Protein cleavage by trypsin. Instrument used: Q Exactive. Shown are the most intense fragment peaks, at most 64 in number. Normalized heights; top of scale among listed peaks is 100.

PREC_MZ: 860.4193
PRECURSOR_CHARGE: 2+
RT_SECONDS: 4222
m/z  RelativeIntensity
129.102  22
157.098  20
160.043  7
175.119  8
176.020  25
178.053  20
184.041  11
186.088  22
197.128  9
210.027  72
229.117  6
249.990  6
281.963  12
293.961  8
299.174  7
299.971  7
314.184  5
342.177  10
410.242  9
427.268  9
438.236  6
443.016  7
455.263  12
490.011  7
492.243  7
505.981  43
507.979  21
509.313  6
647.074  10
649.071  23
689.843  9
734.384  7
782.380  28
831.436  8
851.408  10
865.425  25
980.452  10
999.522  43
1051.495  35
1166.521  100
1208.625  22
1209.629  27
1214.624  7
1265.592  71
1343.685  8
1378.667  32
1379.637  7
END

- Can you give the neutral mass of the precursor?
  1718.824 Da, where the mass equals 2 times (m/z − 1.00728).

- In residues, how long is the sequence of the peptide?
  The peptide is 16 residues long.

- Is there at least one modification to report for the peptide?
  No, there is none to report.

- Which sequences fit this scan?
  GVGQLVDADMNKESTR
Conf.: 0.99

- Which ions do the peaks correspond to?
  175.119 [y1+], 492.243 [y4+], 734.384 [y6+], 865.425 [y7+], 980.452 [y8+], 1051.495 [y9+], 1166.521 [y10+], 1265.592 [y11+], 1378.667 [y12+], 689.843 [y12++], 782.380 [y14++], 157.098 [b2+], 342.177 [b4+], 455.263 [b5+], 438.236 [b5-NH3+], 129.102 [a2+], 314.184 [a4+], 427.268 [a5+], 851.408 [precursor-H2O++], 186.088 [GQ internal], 299.174 [GQL internal]

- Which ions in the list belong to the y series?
  y1, y4, y6, y7, y8, y9, y10, y11, y12 and y14.